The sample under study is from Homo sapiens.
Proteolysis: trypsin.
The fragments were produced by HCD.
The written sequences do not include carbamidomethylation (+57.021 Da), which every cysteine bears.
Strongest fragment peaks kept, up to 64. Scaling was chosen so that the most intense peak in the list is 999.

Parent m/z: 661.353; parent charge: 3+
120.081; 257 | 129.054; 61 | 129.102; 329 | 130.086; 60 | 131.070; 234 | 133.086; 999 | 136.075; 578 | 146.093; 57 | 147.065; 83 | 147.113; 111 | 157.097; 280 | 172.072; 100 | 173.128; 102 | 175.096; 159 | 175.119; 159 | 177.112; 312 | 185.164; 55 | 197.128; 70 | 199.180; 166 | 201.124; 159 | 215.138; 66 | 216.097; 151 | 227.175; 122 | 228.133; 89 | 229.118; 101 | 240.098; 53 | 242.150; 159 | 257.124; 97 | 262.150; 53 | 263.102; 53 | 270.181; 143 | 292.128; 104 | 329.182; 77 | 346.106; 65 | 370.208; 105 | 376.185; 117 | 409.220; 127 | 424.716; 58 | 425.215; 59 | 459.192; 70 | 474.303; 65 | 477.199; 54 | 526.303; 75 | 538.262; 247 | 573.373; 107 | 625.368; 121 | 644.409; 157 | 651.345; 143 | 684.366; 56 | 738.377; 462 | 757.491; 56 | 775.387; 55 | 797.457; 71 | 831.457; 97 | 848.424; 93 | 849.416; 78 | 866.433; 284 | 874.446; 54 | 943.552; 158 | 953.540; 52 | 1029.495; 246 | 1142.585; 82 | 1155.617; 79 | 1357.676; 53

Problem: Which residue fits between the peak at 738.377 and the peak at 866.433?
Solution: The distance between the peaks is 128.056, which fits the residue mass of glutamine (Q), 128.059.

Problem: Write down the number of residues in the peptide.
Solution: 16 residues long.

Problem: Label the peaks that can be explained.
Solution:
y1 175.119
y2 262.150
y3 409.220
y4 538.262
y5 651.345
y6 738.377
y7 866.433
y8 1029.495
y9 1142.585
y11 1357.676
b1 157.097
b2 270.181
b4 526.303
b5 625.368
b8 953.540
y7-H2O 848.424
y7-NH3 849.416
y7-H2O++ 424.716
a1 129.102
internal-SI-CO 173.128
internal-SI 201.124
internal-SQ 216.097
internal-QV 228.133
internal-LQ 242.150
internal-QQ 257.124
internal-YQ 292.128
internal-SQI 329.182
internal-LQQ 370.208
immonium F 120.081
immonium Y 136.075
y7-H2O++ isotope 425.215

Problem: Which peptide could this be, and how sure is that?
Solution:
- [Carbamyl]-LLQQVSQIYQSIEFSR (85%)